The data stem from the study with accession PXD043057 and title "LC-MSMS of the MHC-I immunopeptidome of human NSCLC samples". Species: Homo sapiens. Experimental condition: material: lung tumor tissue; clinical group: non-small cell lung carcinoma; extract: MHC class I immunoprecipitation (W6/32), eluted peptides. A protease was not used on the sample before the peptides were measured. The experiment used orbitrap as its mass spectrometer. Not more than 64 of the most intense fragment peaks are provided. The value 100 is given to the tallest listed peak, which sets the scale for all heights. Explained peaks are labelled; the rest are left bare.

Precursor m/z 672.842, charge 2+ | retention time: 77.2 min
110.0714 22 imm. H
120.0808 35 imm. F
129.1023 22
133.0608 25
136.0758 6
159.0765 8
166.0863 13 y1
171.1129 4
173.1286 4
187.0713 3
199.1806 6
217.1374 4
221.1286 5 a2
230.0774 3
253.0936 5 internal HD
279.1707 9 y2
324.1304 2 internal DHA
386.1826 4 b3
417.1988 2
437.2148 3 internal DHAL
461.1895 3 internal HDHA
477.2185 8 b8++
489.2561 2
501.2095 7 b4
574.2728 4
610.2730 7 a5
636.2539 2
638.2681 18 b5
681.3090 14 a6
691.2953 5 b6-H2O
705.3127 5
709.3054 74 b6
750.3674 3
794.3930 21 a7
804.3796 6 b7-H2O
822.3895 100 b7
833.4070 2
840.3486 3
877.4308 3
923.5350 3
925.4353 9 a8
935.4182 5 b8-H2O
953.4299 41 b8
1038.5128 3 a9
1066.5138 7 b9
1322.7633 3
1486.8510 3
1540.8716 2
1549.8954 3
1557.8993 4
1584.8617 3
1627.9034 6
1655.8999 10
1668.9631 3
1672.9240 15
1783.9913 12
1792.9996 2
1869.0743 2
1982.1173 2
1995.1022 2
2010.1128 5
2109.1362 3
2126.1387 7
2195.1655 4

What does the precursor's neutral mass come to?
In daltons, 1343.669, from (m/z − 1.00728) × 2.

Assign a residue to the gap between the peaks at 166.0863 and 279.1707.
The gap is 113.0844, which matches leucine or isoleucine (L/I), residue mass 113.0841.

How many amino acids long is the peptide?
It contains 11 residues.

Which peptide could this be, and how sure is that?
TFHDHALMIIF
ID confidence: confident
Alternatives: none in contention

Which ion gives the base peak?
It is b7 at m/z 822.3895: the first 7 residues (TFHDHAL), charge 1+.

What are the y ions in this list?
y1 and y2.

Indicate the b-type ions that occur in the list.
b3, b4, b5, b6, b7, b8 and b9.